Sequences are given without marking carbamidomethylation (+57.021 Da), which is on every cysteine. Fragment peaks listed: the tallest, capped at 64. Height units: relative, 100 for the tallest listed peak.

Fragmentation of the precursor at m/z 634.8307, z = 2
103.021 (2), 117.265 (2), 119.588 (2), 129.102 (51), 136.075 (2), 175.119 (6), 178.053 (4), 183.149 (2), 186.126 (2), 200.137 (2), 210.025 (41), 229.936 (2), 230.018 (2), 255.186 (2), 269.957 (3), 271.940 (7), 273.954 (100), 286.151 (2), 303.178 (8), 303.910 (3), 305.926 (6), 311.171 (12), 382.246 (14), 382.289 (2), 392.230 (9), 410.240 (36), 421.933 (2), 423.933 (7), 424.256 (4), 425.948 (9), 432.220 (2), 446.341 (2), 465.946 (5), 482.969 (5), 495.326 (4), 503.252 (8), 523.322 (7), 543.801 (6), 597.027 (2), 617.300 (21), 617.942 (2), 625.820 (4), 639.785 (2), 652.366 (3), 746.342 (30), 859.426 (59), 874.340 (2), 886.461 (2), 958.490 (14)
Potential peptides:
1. (-17.03)-QAKVLENAEGAR [99%]
Chemical formula: C53H89N17O19
Calculated mass: 1267.6521 Da
Intensity explained: 46%
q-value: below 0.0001
Precursor neutral mass: 1267.647 Da
Residues the ladder does not order: Q1-A2, G10-A11
Annotated peaks:
103.021 2 unassigned
117.265 2 unassigned
119.588 2 unassigned
129.102 51 unassigned
136.075 2 unassigned
175.119 6 y1
178.053 4 unassigned
183.149 2 unassigned
186.126 2 unassigned
200.137 2 int. AK
210.025 41 unassigned
229.936 2 unassigned
230.018 2 unassigned
255.186 2 unassigned
269.957 3 unassigned
271.940 7 unassigned
273.954 100 unassigned
286.151 2 y3-NH3
303.178 8 y3
303.910 3 unassigned
305.926 6 unassigned
311.171 12 b3
382.246 14 a4
382.289 2 unassigned
392.230 9 b4-H2O
410.240 36 b4
421.933 2 unassigned
423.933 7 unassigned
424.256 4 unassigned
425.948 9 unassigned
432.220 2 y4
446.341 2 unassigned
465.946 5 unassigned
482.969 5 unassigned
495.326 4 a5
503.252 8 y5
523.322 7 b5
543.801 6 y10(2+)
597.027 2 unassigned
617.300 21 y6
617.942 2 unassigned
625.820 4 unassigned
639.785 2 unassigned
652.366 3 b6
746.342 30 y7
859.426 59 y8
874.340 2 unassigned
886.461 2 unassigned
958.490 14 y9

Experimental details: Species listed for the study: Homo sapiens and Mus musculus. The protease here was trypsin. Instrument of acquisition: Q Exactive.